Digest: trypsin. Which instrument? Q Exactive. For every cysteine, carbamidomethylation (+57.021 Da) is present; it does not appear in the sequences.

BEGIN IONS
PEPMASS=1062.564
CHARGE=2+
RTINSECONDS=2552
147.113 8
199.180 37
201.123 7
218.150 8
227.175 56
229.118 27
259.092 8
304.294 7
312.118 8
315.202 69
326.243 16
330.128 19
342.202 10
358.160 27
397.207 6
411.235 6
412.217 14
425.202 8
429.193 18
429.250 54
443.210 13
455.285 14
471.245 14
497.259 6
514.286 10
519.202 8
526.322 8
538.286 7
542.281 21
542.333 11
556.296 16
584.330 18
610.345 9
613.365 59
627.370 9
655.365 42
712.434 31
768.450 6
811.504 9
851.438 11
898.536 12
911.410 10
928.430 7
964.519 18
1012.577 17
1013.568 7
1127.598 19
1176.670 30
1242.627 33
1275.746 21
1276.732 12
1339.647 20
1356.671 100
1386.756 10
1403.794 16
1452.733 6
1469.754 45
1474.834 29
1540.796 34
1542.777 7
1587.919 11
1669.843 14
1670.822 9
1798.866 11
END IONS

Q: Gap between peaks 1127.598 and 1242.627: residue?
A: The separation is 115.029, consistent with aspartate (D) at residue mass 115.027.

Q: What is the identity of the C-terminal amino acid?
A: It is lysine (K).

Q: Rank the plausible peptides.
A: LIVEEAINDDNSVVALNPAK
Confidence: very high
Lower-ranked matches: nothing close

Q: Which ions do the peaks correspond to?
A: y1 at 147.113, a2 at 199.180, y2-NH3 at 201.123, y2 at 218.150, b2 at 227.175, int. VE at 229.118, int. EE at 259.092, int. EEA-H2O at 312.118, y3 at 315.202, b3 at 326.243, int. EEA at 330.128, int. IVE at 342.202, int. VEE at 358.160, y4-H2O at 411.235, y4-NH3 at 412.217, y4 at 429.250, int. EEAI at 443.210, b4 at 455.285, int. IVEE at 471.245, y5 at 542.333, b5 at 584.330, y6 at 613.365, a6 at 627.370, b6 at 655.365, y7 at 712.434, b7 at 768.450, y8 at 811.504, y9 at 898.536, y10 at 1012.577, y11 at 1127.598, y12 at 1242.627, y13-NH3 at 1339.647, y13 at 1356.671, y14-NH3 at 1452.733, y14 at 1469.754, y15 at 1540.796, y16 at 1669.843, y17 at 1798.866

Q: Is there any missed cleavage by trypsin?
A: Missed cleavages: none.

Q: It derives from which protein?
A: Cell division protein CDC48CY (TGGT1_273090, A0A125YX44), residues 28 to 47.